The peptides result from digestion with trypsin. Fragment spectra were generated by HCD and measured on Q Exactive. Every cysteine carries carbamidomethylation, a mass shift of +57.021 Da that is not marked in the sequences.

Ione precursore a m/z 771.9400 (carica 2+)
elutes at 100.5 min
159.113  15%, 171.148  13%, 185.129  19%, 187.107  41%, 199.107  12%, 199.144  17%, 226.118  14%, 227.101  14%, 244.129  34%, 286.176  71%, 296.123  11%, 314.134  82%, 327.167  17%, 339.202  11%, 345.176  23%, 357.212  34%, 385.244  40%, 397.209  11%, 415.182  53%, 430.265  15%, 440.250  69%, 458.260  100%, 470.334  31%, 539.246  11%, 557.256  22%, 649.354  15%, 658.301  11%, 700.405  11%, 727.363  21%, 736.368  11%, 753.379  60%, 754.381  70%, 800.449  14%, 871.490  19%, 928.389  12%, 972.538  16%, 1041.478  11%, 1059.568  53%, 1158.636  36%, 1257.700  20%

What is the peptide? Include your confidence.
SVVVVSTADQSPILK
Conf.: 99%

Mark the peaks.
{"286.176": "b(3)", "1059.568": "y(10)", "187.107": "b(2)", "385.244": "b(4)", "1158.636": "y(11)", "470.334": "y(4)", "1257.700": "y(12)", "871.490": "y(8)", "972.538": "y(9)", "159.113": "a(2)", "800.449": "y(7)"}